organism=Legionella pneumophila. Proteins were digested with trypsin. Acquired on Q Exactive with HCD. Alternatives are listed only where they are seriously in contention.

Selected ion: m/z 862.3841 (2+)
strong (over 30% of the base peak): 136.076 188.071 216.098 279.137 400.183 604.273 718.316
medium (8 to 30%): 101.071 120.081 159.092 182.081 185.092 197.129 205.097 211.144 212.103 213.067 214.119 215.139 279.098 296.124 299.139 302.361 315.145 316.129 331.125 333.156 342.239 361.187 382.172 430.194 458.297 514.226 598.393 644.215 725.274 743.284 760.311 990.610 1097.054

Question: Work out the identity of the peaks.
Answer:
205.097 → y_1
333.156 → y_2
604.273 → y_5
718.316 → y_6
216.098 → b_2
331.125 → b_3
760.311 → b_7
315.145 → y_2-H2O
316.129 → y_2-NH3
644.215 → b_6-NH3
743.284 → b_7-NH3
185.092 → internal PS
212.103 → internal NP
214.119 → internal NV
361.187 → internal NVF
400.183 → internal PSSQ
430.194 → internal TDNV
101.071 → Imm-Q
120.081 → Imm-F
159.092 → Imm-W

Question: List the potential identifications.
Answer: TNDTDNVFVNPSSQW
Conf.: 99%
Other possibilities: none